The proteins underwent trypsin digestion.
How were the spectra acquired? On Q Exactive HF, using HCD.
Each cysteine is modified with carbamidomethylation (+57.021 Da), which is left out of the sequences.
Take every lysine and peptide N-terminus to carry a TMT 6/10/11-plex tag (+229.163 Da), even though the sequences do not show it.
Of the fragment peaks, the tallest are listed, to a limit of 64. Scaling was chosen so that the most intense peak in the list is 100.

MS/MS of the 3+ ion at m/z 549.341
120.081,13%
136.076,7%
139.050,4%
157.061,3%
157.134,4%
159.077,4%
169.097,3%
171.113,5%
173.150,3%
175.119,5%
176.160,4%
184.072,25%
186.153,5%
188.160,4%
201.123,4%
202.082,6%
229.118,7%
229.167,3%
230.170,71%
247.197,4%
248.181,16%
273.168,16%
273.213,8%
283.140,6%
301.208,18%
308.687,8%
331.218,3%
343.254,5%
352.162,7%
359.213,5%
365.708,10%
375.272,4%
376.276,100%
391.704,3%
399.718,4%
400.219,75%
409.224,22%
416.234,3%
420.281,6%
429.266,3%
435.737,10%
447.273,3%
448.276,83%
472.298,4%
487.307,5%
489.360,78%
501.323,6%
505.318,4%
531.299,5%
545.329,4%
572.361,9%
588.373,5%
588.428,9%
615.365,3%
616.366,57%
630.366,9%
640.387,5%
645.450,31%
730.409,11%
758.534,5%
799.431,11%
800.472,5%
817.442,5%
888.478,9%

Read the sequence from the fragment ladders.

Precursor record: m/z 549.341 | charge 3+ | neutral mass 1645.001 Da.

y-ion series, C-terminus onward, starting at 19.018 (water plus a proton):
y1 376.276: +357.258 = K(+229.16)
y2 489.360: +113.084 = L/I
y3 588.428: +99.068 = V
y4 645.450: +57.022 = G
y5 758.534: +113.084 = L/I
Last y ion to whole peptide (MH+): 887.47 = an unassigned stretch

The b series is read from the N-terminus and starts from a proton (1.007):
b1 301.208: +300.201 = A with the terminal +229.16
b2 448.276: +147.068 = F
b3 545.329: +97.053 = P
b4 616.366: +71.037 = A
b5 730.409: +114.043 = N
b6 817.442: +87.033 = S
b7 888.478: +71.036 = A

The match is the peptide AFPANSALGVLK. Its calculated mass is 1644.997 Da. These steps cannot tell L from I.

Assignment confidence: very strong
Assignments: 376.28: y1 | 489.36: y2 | 588.43: y3 | 645.45: y4 | 758.53: y5 | 301.21: b1 | 448.28: b2 | 545.33: b3 | 616.37: b4 | 730.41: b5 | 817.44: b6 | 888.48: b7 | 799.43: b6-H2O | 273.21: a1 | 420.28: a2 | 588.37: a4 | 159.08: internal-SA | 169.10: internal-PA | 171.11: internal-LG | 184.07: internal-NS-H2O | 202.08: internal-NS | 283.14: internal-PAN | 120.08: Imm-F | 230.17: cleaved tag